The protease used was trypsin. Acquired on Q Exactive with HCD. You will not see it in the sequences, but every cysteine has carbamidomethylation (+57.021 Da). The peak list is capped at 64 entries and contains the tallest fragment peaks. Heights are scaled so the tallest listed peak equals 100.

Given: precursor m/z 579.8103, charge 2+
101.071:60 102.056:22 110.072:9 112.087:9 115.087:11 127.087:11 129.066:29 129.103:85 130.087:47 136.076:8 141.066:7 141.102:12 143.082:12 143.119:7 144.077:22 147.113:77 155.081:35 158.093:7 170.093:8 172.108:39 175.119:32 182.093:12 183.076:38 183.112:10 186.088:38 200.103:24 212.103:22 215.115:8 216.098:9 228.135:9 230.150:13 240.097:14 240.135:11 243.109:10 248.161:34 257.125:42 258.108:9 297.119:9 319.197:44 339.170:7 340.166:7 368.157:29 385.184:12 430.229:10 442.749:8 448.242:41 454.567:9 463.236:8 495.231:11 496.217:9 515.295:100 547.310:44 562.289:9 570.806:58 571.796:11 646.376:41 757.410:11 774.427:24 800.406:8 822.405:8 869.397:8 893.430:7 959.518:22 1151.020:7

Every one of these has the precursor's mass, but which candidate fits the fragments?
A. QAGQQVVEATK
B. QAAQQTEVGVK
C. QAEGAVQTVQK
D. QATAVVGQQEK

Final answer: A, QAGQQVVEATK. Count of matched b and y ions: 10 for A, 3 for B, 3 for C and 3 for D.

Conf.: 99%
Annotated peaks: 101.071 is a1; 102.056 is imm(E); 129.066 is int AG; 129.103 is y1-H2O; 130.087 is y1-NH3; 147.113 is y1; 158.093 is int GQ-CO; 172.108 is a2; 182.093 is b2-H2O; 183.076 is b2-NH3; 186.088 is int GQ; 200.103 is b2; 228.135 is int QV; 230.150 is y2-H2O; 240.097 is b3-NH3; 248.161 is y2; 257.125 is b3; 319.197 is y3; 368.157 is b4-NH3; 385.184 is b4; 430.229 is y4-H2O; 442.749 is y8-H2O²⁺; 448.242 is y4; 495.231 is b5-H2O; 496.217 is b5-NH3; 547.310 is y5; 570.806 is precursor-H2O²⁺; 646.376 is y6; 757.410 is y7-NH3; 822.405 is b8-H2O; 959.518 is y9